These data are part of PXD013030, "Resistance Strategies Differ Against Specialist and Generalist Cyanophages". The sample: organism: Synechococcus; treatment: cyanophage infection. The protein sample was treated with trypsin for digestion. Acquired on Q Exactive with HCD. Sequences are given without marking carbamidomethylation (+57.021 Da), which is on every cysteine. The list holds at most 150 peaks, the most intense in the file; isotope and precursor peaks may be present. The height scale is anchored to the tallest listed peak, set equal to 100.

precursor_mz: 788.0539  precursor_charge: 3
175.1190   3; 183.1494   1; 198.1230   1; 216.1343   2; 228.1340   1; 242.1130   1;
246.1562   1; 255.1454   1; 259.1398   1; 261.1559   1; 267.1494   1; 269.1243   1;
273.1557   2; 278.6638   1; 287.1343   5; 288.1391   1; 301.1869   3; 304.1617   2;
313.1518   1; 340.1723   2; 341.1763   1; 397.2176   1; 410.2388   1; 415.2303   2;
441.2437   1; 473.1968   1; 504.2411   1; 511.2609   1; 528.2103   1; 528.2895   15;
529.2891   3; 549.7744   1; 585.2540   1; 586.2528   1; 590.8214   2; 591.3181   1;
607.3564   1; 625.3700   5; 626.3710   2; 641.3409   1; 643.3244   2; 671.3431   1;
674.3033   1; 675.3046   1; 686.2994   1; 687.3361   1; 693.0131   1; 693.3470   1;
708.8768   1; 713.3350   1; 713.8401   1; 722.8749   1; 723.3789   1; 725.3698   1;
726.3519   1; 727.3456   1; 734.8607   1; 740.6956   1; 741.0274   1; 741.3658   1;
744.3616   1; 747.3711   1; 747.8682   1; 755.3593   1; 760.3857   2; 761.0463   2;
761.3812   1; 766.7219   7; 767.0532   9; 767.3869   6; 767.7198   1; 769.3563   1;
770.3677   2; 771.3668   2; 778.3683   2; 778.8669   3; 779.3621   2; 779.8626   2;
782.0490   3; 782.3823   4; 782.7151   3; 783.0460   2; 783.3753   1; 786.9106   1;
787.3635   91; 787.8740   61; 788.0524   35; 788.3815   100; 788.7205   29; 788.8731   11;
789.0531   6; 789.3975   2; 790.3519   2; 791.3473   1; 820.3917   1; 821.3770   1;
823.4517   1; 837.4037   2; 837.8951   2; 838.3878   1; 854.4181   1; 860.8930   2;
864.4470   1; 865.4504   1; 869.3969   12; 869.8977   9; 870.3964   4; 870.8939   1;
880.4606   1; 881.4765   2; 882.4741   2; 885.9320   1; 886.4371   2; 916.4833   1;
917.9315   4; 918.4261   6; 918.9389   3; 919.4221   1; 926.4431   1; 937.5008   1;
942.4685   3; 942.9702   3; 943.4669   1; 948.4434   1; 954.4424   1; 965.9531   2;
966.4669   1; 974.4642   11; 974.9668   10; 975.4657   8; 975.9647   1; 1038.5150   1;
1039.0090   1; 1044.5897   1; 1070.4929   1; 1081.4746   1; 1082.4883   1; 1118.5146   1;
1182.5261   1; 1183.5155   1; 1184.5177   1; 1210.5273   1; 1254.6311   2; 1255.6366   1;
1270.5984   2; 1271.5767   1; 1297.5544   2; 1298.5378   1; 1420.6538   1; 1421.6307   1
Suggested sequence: AAGSKPIPTNKDTYQM[Oxidation]DPANAR
Match confidence: confident
Molecular formula: C99H160N30O35S; Calculated mass: 2361.1383 Da; Explained intensity: 37%; Bonds covered: 16 of 21; Residues the ladder does not order: G3-S4, P6-I7, P8-T9, A19-N20
Annotated peaks: y1 at 175.1190 | internal SK-H2O at 198.1230 | internal SK at 216.1343 | y2 at 246.1562 | internal GSK-H2O at 255.1454 | a4 at 259.1398 | b4-H2O at 269.1243 | internal GSK at 273.1557 | b4 at 287.1343 | b4 M+1 at 288.1391 | y6-H2O^2 at 313.1518 | b5-H2O at 397.2176 | b5 at 415.2303 | internal PTNK at 441.2437 | y5-NH3 at 511.2609 | y5 at 528.2895 | y5 M+1 at 529.2891 | b12^2 at 590.8214 | b12^2 M+1 at 591.3181 | b7-H2O at 607.3564 | b7 at 625.3700 | b7 M+1 at 626.3710 | b13^2 at 641.3409 | y6 at 643.3244 | y12^2 at 713.3350 | y12^2 M+1 at 713.8401 | b14^2 at 722.8749 | b14^2 M+1 at 723.3789 | y7-CH4SO at 726.3519 | y20^3 at 740.6956 | y20^3 M+1 at 741.0274 | y20^3 M+2 at 741.3658 | prec-CH4SO^3 at 766.7219 | prec-CH4SO^3 M+1 at 767.0532 | prec-CH4SO^3 M+2 at 767.3869 | prec-CH4SO^3 M+3 at 767.7198 | prec-H2O^3 at 782.0490 | prec-H2O^3 M+1 at 782.3823 | prec-H2O^3 M+2 at 782.7151 | prec-H2O^3 M+3 at 783.0460 | prec^3 at 788.0524 | y7 at 790.3519 | b9 at 823.4517 | y15-CH4SO^2 at 837.4037 | y8-CH4SO at 854.4181 | y15-NH3^2 at 860.8930 | y15^2 at 869.3969 | y15^2 M+1 at 869.8977 | y15^2 M+2 at 870.3964 | y15^2 M+3 at 870.8939 | b17^2 at 917.9315 | y8 at 918.4261 | y8 M+1 at 919.4221 | b10 at 937.5008 | y17-CH4SO^2 at 942.4685 | y17-CH4SO^2 M+1 at 942.9702 | y17-CH4SO^2 M+2 at 943.4669 | y17-NH3^2 at 965.9531 | b18^2 at 966.4669 | y17^2 at 974.4642 | y17^2 M+1 at 974.9668 | y17^2 M+2 at 975.4657 | y17^2 M+3 at 975.9647 | y18^2 at 1038.5150 | y18^2 M+1 at 1039.0090 | y9 at 1081.4746 | y10 at 1182.5261 | y11 at 1297.5544